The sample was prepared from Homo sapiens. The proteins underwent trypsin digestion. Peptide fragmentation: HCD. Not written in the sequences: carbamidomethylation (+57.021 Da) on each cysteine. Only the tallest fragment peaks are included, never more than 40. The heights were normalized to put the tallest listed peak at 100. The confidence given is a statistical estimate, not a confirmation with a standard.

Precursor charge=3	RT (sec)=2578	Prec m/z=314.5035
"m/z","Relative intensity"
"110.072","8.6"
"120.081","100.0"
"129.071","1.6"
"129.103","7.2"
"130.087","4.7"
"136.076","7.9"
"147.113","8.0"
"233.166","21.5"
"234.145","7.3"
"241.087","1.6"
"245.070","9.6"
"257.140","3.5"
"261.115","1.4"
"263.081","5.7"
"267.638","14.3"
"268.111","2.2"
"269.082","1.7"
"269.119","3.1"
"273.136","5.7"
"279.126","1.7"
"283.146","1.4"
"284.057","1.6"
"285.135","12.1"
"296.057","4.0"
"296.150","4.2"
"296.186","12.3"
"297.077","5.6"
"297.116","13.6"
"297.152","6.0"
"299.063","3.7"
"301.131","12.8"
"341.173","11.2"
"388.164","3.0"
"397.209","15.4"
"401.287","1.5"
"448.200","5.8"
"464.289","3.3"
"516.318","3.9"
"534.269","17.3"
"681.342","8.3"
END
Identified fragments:
110.072  imm(H)
120.081  imm(F)
129.103  y1-H2O
130.087  y1-NH3
136.076  imm(Y)
147.113  y1
233.166  a2
234.145  y2
257.140  internal FH-CO
267.638  y4²⁺
273.136  internal HY-CO
285.135  internal FH
301.131  internal HY
341.173  y5²⁺
388.164  internal HYS
397.209  y3
448.200  internal FHY
534.269  y4
681.342  y5
Proposed sequence: FLFHYSK
Reliability: confident, 99%
Modified residues: none
Elemental formula: C48H64N10O10
Theoretical neutral mass: 940.4807 Da
Share of listed intensity explained: 75%
Bonds covered: 5 of 6
Protein: Neuromedin-U (NMU, P48645)
Protein positions: 104-110
Organism: Homo sapiens
Observed mass: 940.489 Da
Residues whose order the peaks leave open: F1-L2